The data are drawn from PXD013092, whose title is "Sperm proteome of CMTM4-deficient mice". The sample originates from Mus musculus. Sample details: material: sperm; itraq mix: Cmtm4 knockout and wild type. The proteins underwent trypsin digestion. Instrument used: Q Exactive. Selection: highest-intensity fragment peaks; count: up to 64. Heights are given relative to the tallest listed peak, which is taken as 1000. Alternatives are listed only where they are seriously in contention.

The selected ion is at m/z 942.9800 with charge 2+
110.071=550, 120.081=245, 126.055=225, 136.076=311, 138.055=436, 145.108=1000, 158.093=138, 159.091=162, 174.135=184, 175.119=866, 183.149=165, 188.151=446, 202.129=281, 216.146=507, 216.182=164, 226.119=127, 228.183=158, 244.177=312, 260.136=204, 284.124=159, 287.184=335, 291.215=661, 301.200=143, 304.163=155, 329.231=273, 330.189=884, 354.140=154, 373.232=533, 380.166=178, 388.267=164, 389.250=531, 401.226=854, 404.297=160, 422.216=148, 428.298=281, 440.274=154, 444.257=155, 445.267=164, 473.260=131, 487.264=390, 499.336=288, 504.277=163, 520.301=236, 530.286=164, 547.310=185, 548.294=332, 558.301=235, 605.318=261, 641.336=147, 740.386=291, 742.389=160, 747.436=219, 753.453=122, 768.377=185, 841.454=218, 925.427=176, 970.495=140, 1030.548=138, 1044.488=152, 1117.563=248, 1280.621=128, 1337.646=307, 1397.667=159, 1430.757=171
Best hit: [iTRAQ4plex]-GAGAFGYFEVTHDITR (prob. 0.90)
Calculated mass: 1883.9288 Da
Bonds covered: 13 of 15
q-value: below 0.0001
Neutral mass: 1883.945 Da
Stretches of unproven order: A2-G3, I14-T15
Peaks accounted for: 110.07 imm(H), 120.08 imm(F), 136.08 imm(Y), 145.11 cleaved tag, 158.09 y1-NH3, 174.14 a1, 175.12 y1, 202.13 b1, 330.19 b3, 354.14 internal-THD, 373.23 a4, 389.25 y3, 401.23 b4, 504.28 y4, 520.30 a5, 530.29 b5-H2O, 548.29 b5, 605.32 b6, 641.34 y5, 740.39 a7, 742.39 y6, 768.38 b7, 841.45 y7, 970.50 y8, 1044.49 b9, 1117.56 y9, 1280.62 y10, 1337.65 y11